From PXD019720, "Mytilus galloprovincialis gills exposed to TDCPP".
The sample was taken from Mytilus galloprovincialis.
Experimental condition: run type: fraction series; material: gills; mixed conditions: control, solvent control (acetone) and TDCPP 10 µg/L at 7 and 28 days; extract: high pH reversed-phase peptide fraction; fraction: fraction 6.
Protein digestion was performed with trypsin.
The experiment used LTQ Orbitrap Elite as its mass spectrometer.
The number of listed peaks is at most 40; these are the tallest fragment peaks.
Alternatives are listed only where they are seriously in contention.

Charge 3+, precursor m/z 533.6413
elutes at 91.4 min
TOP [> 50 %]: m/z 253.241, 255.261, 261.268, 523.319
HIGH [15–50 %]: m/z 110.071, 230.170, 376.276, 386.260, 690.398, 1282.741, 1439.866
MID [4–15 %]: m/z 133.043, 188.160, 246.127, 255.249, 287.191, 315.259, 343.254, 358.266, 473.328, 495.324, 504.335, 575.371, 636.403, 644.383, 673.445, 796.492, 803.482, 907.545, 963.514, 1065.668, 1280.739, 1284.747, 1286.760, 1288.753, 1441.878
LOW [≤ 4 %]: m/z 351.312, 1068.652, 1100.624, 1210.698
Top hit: (+229.16)-GVHIC(+57.02)LDAQK(+229.16)
ID confidence: firm
Intensity explained: 40% | Cleavages seen: 9 of 9 | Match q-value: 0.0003 | Protein: Serine hydroxymethyltransferase (MGAL_10B048734, A0A8B6GKD8) | Protein positions: 431-440 | Species: Mytilus galloprovincialis | Measured neutral mass: 1597.902 Da | Stretches of unproven order: none
Annotation: 110.07: immonium H; 133.04: immonium C(cam); 230.17: intact tag; 287.19: b1; 358.27: a2; 376.28: y1; 386.26: b2; 495.32: a3; 504.34: y2; 523.32: b3; 575.37: y3; 636.40: b4; 690.40: y4; 803.48: y5; 963.51: y6